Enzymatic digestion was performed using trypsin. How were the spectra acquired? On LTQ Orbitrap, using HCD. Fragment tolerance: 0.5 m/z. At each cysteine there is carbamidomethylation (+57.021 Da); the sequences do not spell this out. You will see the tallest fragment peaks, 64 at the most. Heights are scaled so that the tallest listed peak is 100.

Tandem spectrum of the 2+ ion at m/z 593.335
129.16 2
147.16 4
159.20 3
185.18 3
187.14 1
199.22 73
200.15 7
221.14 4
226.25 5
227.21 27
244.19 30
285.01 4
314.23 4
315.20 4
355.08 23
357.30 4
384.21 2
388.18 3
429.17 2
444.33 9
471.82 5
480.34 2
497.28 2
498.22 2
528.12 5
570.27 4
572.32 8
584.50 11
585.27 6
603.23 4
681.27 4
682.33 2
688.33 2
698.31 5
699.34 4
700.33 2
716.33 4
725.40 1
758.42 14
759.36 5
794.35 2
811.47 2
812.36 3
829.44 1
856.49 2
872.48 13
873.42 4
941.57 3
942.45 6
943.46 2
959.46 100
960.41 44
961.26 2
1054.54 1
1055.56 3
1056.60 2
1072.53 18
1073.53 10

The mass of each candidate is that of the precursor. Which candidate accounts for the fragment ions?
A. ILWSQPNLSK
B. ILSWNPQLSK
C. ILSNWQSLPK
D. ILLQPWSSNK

(C)

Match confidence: 0.99
Peak identities:
- 147.16: y1 +K
- 244.19: y2 +P
- 357.30: y3 +L
- 444.33: y4 +S
- 572.32: y5 +Q
- 758.42: y6 +W
- 872.48: y7 +N
- 959.46: y8 +S
- 480.34: y8++
- 1072.53: y9 +L
- 227.21: b2 +IL
- 314.23: b3 +S
- 829.44: b7
- 129.16: y1-H2O
- 226.25: y2-H2O
- 941.57: y8-H2O
- 1054.54: y9-H2O
- 1055.56: y9-NH3
- 725.40: b6-NH3
- 811.47: b7-H2O
- 812.36: b7-NH3
- 199.22: a2
- 584.50: p-H2O++
- 159.20: W immonium
- 759.36: y6 M+1
- 873.42: y7 M+1
- 960.41: y8 M+1
- 1056.60: y9-NH3 M+1
- 1073.53: y9 M+1